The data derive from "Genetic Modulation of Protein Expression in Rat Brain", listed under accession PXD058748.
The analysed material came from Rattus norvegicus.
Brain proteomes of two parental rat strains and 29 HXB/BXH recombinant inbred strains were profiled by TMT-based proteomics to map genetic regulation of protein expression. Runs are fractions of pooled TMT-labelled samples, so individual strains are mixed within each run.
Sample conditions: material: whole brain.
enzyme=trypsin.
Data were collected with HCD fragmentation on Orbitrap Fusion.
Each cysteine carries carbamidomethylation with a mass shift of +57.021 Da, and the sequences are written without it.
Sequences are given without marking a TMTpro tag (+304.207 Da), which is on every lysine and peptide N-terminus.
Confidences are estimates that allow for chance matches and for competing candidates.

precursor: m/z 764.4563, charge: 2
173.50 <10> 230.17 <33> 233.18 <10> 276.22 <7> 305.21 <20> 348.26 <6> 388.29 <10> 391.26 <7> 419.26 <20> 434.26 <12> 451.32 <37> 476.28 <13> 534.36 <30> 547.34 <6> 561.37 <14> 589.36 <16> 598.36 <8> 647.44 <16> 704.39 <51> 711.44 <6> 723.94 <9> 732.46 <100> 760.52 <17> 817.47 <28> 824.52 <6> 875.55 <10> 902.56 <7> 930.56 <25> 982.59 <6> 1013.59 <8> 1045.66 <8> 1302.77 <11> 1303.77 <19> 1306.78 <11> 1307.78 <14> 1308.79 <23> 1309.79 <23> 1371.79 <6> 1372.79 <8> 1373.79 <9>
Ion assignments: y1 451.32, y2 598.36, y3 711.44, y4 824.52, b1 419.26, b2 476.28, b3 589.36, b4 704.39, b5 817.47, b6 930.56, y2-64 534.36, y3-64 647.44, y4-64 760.52, y5-64 875.55, y7-64 1045.66, b7-64 1013.59, a1 391.26, a3 561.37, a6 902.56, precursor-64^2+ 732.46, cleaved tag 305.21
Peptide matches:
1) NGIDLLM[+15.9949]K	0.99
Mods: oxidation on M7 | Bonds covered: 7 of 7 | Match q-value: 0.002 | Protein's organism: Rattus norvegicus | Neutral mass: 1526.898 Da | Order taken from the database: none